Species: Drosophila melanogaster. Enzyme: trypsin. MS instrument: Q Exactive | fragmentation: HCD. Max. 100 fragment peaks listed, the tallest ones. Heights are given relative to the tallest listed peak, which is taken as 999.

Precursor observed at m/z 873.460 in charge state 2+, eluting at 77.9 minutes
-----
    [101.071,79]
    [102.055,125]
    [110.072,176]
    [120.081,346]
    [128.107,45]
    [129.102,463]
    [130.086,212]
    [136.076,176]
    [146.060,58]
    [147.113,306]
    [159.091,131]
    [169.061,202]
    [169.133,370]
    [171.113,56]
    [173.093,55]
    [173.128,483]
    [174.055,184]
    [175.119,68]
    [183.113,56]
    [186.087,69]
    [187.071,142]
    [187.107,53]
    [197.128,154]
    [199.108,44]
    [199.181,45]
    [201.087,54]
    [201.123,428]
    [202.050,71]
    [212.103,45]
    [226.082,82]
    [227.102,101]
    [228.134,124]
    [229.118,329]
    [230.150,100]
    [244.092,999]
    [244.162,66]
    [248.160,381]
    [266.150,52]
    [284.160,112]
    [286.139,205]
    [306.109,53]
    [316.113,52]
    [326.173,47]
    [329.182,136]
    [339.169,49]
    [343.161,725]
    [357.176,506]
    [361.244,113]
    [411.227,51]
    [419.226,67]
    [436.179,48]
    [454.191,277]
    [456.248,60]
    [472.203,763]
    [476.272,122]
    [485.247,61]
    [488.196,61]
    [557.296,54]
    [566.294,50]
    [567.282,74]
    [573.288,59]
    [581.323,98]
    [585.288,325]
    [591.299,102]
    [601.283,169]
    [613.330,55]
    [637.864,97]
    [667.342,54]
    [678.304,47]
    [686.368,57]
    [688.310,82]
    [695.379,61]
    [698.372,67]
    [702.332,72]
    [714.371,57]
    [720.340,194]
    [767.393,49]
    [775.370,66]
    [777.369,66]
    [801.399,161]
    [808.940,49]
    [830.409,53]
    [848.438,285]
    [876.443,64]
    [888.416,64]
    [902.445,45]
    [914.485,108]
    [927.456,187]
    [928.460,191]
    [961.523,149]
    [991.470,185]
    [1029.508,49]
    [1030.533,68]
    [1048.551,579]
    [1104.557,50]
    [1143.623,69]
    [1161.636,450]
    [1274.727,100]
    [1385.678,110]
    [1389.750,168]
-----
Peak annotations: 147.11: y1, 248.16: y2, 361.24: y3, 476.27: y4, 591.30: y5, 720.34: y6, 848.44: y7, 961.52: y8, 1048.55: y9, 1161.64: y10, 581.32: y10++, 1274.73: y11, 637.86: y11++, 1389.75: y12, 695.38: y12++, 808.94: y15++, 187.07: b2, 244.09: b3, 357.18: b4, 472.20: b5, 585.29: b6, 698.37: b7, 1385.68: b13, 129.10: y1-H2O, 130.09: y1-NH3, 230.15: y2-H2O, 573.29: y5-H2O, 702.33: y6-H2O, 1030.53: y9-H2O, 1143.62: y10-H2O, 686.37: y12-H2O++, 169.06: b2-H2O, 226.08: b3-H2O, 339.17: b4-H2O, 454.19: b5-H2O, 567.28: b6-H2O, 767.39: b8-H2O, 102.06: a1, 329.18: a4, 557.30: a6, 171.11: int. GL, 173.13: int. LS-CO, 183.11: int. LS-H2O, 201.12: int. LS, 228.13: int. GGL, 229.12: int. LD, 286.14: int. GLD, 343.16: int. GGLD, 488.20: int. KEDD
Suggested sequence: [+42.0106]-SGGLDILSLKEDDITK [99%]
Formula: C75H128N18O29 | Calculated mass: 1744.9095 Da | Intensity explained: 69% | Bonds covered: 15 of 15 | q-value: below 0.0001 | Order not shown by the fragments: none